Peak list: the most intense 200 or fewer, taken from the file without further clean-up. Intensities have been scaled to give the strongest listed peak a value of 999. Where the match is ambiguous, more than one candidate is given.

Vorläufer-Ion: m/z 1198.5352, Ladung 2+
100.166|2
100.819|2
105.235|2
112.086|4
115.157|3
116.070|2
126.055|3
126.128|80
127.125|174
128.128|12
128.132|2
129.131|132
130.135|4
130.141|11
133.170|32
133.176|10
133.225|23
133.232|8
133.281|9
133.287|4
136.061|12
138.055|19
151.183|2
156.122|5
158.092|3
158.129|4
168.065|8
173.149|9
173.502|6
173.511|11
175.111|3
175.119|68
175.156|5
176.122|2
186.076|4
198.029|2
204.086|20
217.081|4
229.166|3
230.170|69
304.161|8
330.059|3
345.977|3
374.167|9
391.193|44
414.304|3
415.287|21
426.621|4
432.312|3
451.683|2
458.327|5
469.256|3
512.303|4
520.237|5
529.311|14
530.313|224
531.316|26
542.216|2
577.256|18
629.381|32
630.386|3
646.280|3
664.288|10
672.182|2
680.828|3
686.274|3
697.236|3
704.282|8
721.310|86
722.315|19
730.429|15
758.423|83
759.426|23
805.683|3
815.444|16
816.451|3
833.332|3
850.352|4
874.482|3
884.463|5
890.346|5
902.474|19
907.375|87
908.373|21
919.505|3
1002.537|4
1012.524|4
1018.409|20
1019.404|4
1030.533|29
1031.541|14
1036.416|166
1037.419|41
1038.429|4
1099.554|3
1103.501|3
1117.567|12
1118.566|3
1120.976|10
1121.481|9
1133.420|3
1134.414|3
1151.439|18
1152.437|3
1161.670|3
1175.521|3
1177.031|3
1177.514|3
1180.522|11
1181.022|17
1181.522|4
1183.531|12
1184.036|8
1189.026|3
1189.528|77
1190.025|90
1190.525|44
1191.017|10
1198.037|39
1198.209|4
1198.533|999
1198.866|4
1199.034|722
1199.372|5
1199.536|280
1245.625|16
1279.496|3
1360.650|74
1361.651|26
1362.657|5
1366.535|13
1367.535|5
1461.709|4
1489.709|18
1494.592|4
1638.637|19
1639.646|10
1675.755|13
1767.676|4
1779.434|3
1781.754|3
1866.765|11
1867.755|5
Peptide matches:
1) K(+229.16)GDVEGSQSQDEGEGSGESER, probability 0.99
Modified residues: a TMT 6/10/11-plex tag on K1; Precursor error: -0.7 ppm; Share of listed intensity explained: 90%; Backbone bonds with an ion: 19 of 20; Species: Homo sapiens; Order taken from the database: K1-G2
Assignments: 112.09: imm(R-17), 126.13: reporter ion, 127.13: reporter ion, 128.13: reporter ion, 128.13: reporter ion, 129.13: reporter ion, 130.14: reporter ion, 130.14: reporter ion, 158.09: y_1-17, 175.12: y_1, 176.12: y_1 13C, 217.08: int ES, 230.17: whole tag, 304.16: y_2, 374.17: y_3-17, 391.19: y_3, 415.29: b_2, 512.30: b_3-18, 520.24: y_4, 530.31: b_3, 531.32: b_3 13C, 577.26: y_5, 629.38: b_4, 630.39: b_4 13C, 646.28: y_6-18, 664.29: y_6, 680.83: b_11(2+), 704.28: y_7-17, 721.31: y_7, 722.32: y_7 13C, 730.43: a_5, 758.42: b_5, 759.43: b_5 13C, 815.44: b_6, 816.45: b_6 13C, 833.33: y_8-17, 850.35: y_8, 874.48: a_7, 884.46: b_7-18, 890.35: y_9-17, 902.47: b_7, 907.38: y_9, 908.37: y_9 13C, 1002.54: a_8, 1012.52: b_8-18, 1018.41: y_10-18, 1019.40: y_10-18 13C, 1030.53: b_8, 1031.54: b_8 13C, 1036.42: y_10, 1037.42: y_10 13C, 1038.43: y_10 13C2, 1099.55: b_9-18, 1117.57: b_9, 1118.57: b_9 13C, 1134.41: y_11-17, 1151.44: y_11, 1152.44: y_11 13C, 1189.53: precursor-18(2+), 1190.03: precursor-18(2+) 13C, 1190.53: precursor-18(2+) 13C2, 1191.02: precursor-18(2+) 13C3, 1198.53: precursor(2+), 1199.03: precursor(2+) 13C, 1199.54: precursor(2+) 13C2, 1245.63: b_10, 1279.50: y_12, 1360.65: b_11, 1361.65: b_11 13C, 1362.66: b_11 13C2, 1366.54: y_13, 1367.54: y_13 13C, 1494.59: y_14, 1638.64: y_16, 1639.65: y_16 13C, 1675.76: b_14, 1767.68: y_17, 1866.77: y_18, 1867.76: y_18 13C

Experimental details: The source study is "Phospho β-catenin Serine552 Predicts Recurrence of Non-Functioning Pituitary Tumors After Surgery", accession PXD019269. The sample originates from Homo sapiens. Sample conditions: material: pituitary tumour tissue; clinical group: non-functioning pituitary tumour; extract: TiO2 phosphopeptide enrichment; tmt channels: non-invasive/non-recurrent (126), invasive (127, 129), recurrent (130); fraction: bRPLC fraction 10. Proteolytic enzyme: trypsin. Run on LTQ Orbitrap, fragmented with HCD.